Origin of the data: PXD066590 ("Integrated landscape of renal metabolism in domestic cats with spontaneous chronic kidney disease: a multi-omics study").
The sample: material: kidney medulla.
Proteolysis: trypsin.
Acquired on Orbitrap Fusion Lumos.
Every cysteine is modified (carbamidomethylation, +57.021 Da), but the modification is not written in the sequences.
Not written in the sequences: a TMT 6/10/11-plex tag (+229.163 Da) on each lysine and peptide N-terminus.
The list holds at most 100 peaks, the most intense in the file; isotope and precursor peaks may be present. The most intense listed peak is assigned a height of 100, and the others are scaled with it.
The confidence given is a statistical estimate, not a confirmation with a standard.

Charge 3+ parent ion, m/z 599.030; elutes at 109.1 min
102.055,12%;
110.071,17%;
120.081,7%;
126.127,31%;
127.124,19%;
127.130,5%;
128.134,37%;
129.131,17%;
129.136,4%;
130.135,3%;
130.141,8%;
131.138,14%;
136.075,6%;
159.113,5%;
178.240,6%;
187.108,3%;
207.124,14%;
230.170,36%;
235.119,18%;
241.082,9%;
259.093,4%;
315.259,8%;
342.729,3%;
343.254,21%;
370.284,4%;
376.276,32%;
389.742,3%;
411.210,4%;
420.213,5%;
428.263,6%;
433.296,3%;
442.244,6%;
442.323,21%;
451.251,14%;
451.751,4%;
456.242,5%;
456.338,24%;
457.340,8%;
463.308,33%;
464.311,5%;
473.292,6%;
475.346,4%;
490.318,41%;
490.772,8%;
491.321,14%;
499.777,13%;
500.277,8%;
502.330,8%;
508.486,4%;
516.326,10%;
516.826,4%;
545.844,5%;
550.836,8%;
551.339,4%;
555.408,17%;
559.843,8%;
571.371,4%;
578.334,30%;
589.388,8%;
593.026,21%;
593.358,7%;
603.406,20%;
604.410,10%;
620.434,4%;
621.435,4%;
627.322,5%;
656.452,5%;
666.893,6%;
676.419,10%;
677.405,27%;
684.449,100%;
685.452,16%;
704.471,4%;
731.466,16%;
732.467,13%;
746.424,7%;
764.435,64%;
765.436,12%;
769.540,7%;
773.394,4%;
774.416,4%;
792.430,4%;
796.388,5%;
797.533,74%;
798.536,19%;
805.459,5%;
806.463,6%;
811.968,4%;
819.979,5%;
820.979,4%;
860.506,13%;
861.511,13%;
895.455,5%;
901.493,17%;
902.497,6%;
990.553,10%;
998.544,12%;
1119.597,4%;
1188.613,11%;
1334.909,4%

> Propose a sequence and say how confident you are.
IVLELPHSVN(+0.98)SK
Probability: 99%

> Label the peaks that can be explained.
102.06 (E immonium), 110.07 (H immonium), 126.13 (reporter ion), 127.12 (reporter ion), 127.13 (reporter ion), 128.13 (reporter ion), 129.13 (reporter ion), 129.14 (reporter ion), 130.14 (reporter ion), 130.14 (reporter ion), 131.14 (reporter ion), 159.11 (internal SV-CO), 187.11 (internal SV), 207.12 (internal PH-CO), 230.17 (cleaved tag), 235.12 (internal PH), 315.26 (a1), 343.25 (b1), 376.28 (y1), 442.24 (y6-H2O++), 442.32 (b2), 451.25 (y6++), 451.75 (y6++ isotope), 463.31 (y2), 464.31 (y2 isotope), 490.77 (y7-H2O++), 499.78 (y7++), 500.28 (y7++ isotope), 516.33 (b7++), 516.83 (b7++ isotope), 550.84 (b8-H2O++), 551.34 (b8-H2O++ isotope), 555.41 (b3), 559.84 (b8++), 578.33 (y3), 593.03 (parent-H2O+++), 593.36 (parent-H2O+++ isotope), 656.45 (a4), 666.89 (b10++), 677.41 (y4), 684.45 (b4), 685.45 (b4 isotope), 746.42 (y5-H2O), 764.44 (y5), 765.44 (y5 isotope), 769.54 (a5), 797.53 (b5), 798.54 (b5 isotope), 901.49 (y6), 902.50 (y6 isotope), 998.54 (y7)

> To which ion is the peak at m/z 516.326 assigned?
The m/z 516.326 peak is b7++, meaning the first 7 residues (IVLELPH), charge 2+.

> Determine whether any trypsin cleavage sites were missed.
Missed sites: 0.